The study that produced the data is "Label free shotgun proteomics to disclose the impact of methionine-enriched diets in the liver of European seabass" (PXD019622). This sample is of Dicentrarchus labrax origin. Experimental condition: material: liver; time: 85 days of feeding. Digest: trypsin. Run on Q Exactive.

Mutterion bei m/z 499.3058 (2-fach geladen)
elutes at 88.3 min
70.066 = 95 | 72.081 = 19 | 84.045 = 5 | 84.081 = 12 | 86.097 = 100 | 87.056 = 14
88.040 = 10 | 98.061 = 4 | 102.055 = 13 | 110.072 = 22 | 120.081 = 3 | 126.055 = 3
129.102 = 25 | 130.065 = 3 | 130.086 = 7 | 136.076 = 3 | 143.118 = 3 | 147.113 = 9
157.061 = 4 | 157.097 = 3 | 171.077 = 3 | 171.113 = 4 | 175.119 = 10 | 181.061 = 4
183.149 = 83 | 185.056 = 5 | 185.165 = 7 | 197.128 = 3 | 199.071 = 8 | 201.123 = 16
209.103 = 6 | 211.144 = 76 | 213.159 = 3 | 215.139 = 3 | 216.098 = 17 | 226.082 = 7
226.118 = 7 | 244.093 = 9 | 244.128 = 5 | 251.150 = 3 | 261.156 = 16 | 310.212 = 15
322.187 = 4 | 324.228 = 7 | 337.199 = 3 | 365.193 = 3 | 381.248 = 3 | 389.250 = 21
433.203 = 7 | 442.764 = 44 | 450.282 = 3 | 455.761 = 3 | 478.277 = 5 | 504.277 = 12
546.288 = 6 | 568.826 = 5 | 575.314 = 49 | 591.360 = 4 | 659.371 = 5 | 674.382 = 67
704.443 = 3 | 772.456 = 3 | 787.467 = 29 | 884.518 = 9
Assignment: IPLVADLTR, 0.99
Modifications: none
Formula: C45H80N12O13
Calculated mass: 996.5968 Da
Precursor error: +0.3 ppm
Cleavages seen: 7 of 8
Organism: Dicentrarchus labrax
Measured neutral mass: 996.597 Da
Residues the ladder does not order: L7-T8
Peak assignments:
70.066: imm(P)
72.081: imm(V)
86.097: imm(L/I)
88.040: imm(D)
143.118: int. VA-CO
171.113: int. VA
175.119: y1
183.149: a2
185.165: int. LV-CO
197.128: int. LT-H2O
211.144: b2
213.159: int. LV
215.139: int. LT
244.128: y4-NH3(2+)
310.212: int. PLV
324.228: b3
381.248: int. PLVA
389.250: y3
442.764: y8(2+)
504.277: y4
575.314: y5
674.382: y6
787.467: y7
884.518: y8